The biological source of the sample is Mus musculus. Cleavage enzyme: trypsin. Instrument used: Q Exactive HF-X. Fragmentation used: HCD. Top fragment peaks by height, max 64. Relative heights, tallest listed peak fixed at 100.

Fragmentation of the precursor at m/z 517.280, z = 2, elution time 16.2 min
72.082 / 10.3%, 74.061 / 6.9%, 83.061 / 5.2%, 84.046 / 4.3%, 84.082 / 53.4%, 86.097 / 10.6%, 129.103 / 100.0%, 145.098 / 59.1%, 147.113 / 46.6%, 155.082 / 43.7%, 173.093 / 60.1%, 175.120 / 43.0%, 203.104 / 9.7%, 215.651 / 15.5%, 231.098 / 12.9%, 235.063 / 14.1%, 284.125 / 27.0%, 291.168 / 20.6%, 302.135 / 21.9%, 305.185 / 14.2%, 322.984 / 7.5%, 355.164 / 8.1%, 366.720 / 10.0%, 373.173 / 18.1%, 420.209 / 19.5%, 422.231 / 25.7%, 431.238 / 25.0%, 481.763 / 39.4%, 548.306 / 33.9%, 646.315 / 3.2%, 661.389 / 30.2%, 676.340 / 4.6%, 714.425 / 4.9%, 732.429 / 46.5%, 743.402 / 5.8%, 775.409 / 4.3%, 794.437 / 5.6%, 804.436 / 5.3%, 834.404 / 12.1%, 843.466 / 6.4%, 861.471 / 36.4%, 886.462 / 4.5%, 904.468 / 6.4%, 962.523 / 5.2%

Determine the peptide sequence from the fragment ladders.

The precursor has m/z 517.280 and charge 2+, which gives a neutral mass of 1032.545 Da.

y ladder, read from the C-terminal end, beginning with water plus a proton (19.018):
y1 147.113: +128.095 = K
y3 291.168: +144.055 = a gap, perhaps G + S
y4 420.209: +129.041 = E
y5 548.306: +128.097 = K
y6 661.389: +113.083 = L/I
y7 732.429: +71.040 = A
y8 861.471: +129.042 = E
y9 962.523: +101.052 = T
Going from the last y ion to the whole peptide (MH+): 71.03 = A

b series | from N-terminus | start H+ (1.007):
b2 173.093: +172.086 = a gap, perhaps A + T
b3 302.135: +129.042 = E
b4 373.173: +71.038 = A
b ion 743.402: +370.229 = an unassigned stretch
What is left from the last b ion to MH+ less water: 272.14 = an unassigned stretch

Result: ATEALKE{144.055}K, incomplete where a mass is shown. L is written for L/I.

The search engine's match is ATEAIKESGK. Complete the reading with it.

- SG: calculated 144.053, observed 144.055
Total: 1032.545 Da calculated, 1032.545 Da from the precursor.

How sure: 99%
Ions assigned:
74.061	imm(T)
84.046	imm(E-H2O)
84.082	imm(K-NH3)
86.097	imm(L/I)
129.103	y1-H2O+
145.098	a2+
147.113	y1+
155.082	b2-H2O+
173.093	b2+
203.104	internal TE-CO
231.098	internal TE
284.125	b3-H2O+
291.168	y3+
302.135	b3+
355.164	b4-H2O+
366.720	y7++
373.173	b4+
420.209	y4+
422.231	y8-H2O++
431.238	y8++
481.763	y9++
548.306	y5+
661.389	y6+
732.429	y7+
743.402	b7+
843.466	y8-H2O+
861.471	y8+
962.523	y9+